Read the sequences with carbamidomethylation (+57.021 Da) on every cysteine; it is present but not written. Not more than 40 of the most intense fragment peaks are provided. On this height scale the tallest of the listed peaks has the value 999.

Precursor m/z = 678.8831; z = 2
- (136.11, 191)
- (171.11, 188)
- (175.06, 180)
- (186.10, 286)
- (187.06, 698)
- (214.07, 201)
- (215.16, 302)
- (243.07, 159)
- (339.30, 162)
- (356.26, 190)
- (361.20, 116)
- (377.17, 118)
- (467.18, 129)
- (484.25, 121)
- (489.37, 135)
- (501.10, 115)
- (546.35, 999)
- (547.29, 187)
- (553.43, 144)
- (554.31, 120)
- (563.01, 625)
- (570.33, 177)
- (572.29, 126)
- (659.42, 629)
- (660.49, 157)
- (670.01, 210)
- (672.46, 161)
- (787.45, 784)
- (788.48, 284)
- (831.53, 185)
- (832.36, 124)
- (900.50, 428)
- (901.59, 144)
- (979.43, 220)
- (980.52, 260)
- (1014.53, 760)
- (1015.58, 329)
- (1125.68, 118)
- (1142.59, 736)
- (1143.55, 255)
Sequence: TLQNLQIGQSVR
Chance of being right: 0.99
Molecular formula: C57H101N19O19
Theoretical neutral mass: 1355.7521 Da
Precursor mass error: -0.3 ppm
Matched intensity: 76%
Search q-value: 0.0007
Precursor neutral mass: 1355.752 Da
Residues the ladder does not order: T1-L2, S10-V11
Annotation:
- (136.11, 191) none
- (171.11, 188) none
- (175.06, 180) y1
- (186.10, 286) none
- (187.06, 698) a2
- (214.07, 201) none
- (215.16, 302) b2
- (243.07, 159) none
- (339.30, 162) none
- (356.26, 190) none
- (361.20, 116) y3
- (377.17, 118) none
- (467.18, 129) none
- (484.25, 121) none
- (489.37, 135) y4
- (501.10, 115) none
- (546.35, 999) y5
- (547.29, 187) y5+i
- (553.43, 144) b5-17
- (554.31, 120) none
- (563.01, 625) y10-18^2
- (570.33, 177) b5
- (572.29, 126) y10^2
- (659.42, 629) y6
- (660.49, 157) y6+i
- (670.01, 210) parent-18^2
- (672.46, 161) none
- (787.45, 784) y7
- (788.48, 284) y7+i
- (831.53, 185) none
- (832.36, 124) none
- (900.50, 428) y8
- (901.59, 144) y8+i
- (979.43, 220) b9-17
- (980.52, 260) none
- (1014.53, 760) y9
- (1015.58, 329) y9+i
- (1125.68, 118) y10-17
- (1142.59, 736) y10
- (1143.55, 255) y10+i

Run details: Digestion protease: trypsin. Instrument: Orbitrap Fusion, HCD. Fragment m/z values are accurate only to about 0.5.